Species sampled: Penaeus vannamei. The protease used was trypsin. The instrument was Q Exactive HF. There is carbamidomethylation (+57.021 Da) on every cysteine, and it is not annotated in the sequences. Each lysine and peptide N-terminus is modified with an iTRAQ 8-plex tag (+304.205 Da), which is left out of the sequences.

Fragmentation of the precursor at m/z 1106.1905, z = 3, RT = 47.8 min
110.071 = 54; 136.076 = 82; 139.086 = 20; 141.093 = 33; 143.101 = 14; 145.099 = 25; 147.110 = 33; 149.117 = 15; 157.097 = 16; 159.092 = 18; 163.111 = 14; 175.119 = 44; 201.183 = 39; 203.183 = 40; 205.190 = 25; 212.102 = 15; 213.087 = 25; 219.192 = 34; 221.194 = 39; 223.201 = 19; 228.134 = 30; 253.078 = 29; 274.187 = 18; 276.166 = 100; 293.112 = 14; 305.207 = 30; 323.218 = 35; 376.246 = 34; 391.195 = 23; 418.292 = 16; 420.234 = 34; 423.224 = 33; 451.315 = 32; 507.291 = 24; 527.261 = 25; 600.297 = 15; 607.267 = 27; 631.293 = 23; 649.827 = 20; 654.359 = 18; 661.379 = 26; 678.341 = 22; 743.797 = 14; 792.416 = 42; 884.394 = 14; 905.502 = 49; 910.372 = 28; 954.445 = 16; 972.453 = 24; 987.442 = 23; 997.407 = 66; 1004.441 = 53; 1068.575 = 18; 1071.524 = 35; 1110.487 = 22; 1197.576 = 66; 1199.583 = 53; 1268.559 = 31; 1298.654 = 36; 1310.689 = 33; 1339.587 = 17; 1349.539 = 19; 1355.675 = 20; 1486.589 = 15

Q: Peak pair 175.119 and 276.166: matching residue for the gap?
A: Here the gap is 101.047, a match for threonine (T) with its residue mass of 101.048.

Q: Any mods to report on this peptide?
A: No, none to report.

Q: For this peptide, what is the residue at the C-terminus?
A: Arginine [R].

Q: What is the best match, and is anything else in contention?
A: {"AMFGCTVQVGYGATETAASISSTDTDDTR": "strong"}

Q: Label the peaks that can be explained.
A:
136.076  immonium Y
175.119  y1
276.166  y2
376.246  b1
391.195  y3
507.291  b2
607.267  y5
654.359  b3
910.372  y8
954.445  b6-H2O
972.453  b6
997.407  y9
1071.524  b7
1110.487  y10
1199.583  b8
1268.559  y12
1298.654  b9
1339.587  y13
1355.675  b10

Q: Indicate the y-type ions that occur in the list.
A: y1, y2, y3, y5, y8, y9, y10, y12 and y13.

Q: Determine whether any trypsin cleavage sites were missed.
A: No missed cleavages.

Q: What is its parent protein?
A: long-chain-fatty-acid--CoA ligase (C7M84_008996, A0A3R7PP12), residues 287 to 315.

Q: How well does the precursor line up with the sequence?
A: The m/z calculates to 1106.1799, so the error is +9.6 ppm.